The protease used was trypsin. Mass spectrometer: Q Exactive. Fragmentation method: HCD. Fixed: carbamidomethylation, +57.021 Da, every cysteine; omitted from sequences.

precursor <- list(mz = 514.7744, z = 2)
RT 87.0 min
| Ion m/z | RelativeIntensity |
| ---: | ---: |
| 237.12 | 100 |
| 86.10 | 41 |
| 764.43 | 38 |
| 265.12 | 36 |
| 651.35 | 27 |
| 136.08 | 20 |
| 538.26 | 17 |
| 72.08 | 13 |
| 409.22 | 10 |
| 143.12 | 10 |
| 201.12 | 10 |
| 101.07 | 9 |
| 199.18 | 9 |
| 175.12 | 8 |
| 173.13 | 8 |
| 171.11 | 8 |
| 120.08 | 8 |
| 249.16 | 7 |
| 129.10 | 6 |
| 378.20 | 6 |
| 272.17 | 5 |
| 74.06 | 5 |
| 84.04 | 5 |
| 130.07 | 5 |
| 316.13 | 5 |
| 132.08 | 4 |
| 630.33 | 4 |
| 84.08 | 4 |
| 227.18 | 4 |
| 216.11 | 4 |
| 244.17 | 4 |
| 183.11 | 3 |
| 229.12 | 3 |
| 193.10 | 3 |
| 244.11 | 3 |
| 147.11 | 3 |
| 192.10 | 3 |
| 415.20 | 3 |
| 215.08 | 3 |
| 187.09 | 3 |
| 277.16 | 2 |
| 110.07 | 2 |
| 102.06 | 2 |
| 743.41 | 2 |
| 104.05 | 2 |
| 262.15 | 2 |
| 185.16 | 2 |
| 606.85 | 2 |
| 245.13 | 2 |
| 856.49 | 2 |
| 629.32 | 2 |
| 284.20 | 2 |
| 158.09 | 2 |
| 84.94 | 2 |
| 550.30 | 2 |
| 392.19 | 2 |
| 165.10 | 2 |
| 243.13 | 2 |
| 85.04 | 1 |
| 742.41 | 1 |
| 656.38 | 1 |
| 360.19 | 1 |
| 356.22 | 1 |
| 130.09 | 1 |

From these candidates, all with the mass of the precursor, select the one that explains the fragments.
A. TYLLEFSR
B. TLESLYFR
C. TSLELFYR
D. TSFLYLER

Candidate A.

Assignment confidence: 99%
Annotated peaks:
74.06  a1
84.04  imm. E-H2O
86.10  imm. L/I
102.06  imm. E
120.08  imm. F
136.08  imm. Y
158.09  y1-NH3
175.12  y1
199.18  int(LL-CO)
227.18  int(LL)
237.12  a2
243.13  int(LE)
245.13  y2-NH3
249.16  int(YL-CO)
262.15  y2
265.12  b2
277.16  int(YL)
356.22  int(LLE)
360.19  b3-H2O
378.20  b3
392.19  y3-NH3
409.22  y3
538.26  y4
651.35  y5
764.43  y6